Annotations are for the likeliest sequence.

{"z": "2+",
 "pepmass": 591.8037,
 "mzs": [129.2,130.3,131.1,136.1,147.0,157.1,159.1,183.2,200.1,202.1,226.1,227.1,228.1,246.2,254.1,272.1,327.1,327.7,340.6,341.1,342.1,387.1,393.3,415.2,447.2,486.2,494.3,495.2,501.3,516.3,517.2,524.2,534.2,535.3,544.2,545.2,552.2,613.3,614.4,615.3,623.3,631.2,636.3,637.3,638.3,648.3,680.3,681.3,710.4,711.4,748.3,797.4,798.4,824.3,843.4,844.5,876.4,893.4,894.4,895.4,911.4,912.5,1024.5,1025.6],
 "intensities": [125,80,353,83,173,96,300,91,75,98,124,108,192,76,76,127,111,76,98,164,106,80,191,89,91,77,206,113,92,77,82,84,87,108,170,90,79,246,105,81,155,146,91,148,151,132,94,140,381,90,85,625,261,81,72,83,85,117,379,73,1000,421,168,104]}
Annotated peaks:
147.0,y1 +K
246.2,y2 +V
393.3,y3 +F
494.3,y4 +T
623.3,y5 +E
710.4,y6 +S
797.4,y7 +S
911.4,y8 +N
1024.5,y9 +I
159.1,b2 +SA
272.1,b3 +I
129.2,y1-18
228.1,y2-18
893.4,y8-18
894.4,y8-17
254.1,b3-18
131.1,a2
711.4,y6 isotope
798.4,y7 isotope
895.4,y8-17 isotope
912.5,y8 isotope
1025.6,y9 isotope
First choice: SAINSSETFVK (high, 99%)
Calculated monoisotopic mass: 1181.5928 Da | Intensity explained: 56% | Bonds covered: 9 of 10 | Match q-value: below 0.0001 | Protein match: Methionine--tRNA ligase (metG, Q114L1) | Protein positions: 494-504 | Organism: Trichodesmium erythraeum | Measured neutral mass: 1181.593 Da

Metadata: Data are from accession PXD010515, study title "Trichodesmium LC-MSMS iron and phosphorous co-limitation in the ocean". Organism: Trichodesmium erythraeum IMS101. Cleaved with trypsin. Acquisition instrument: Orbitrap Fusion. The fragment scans are low resolution (about ±0.5 m/z).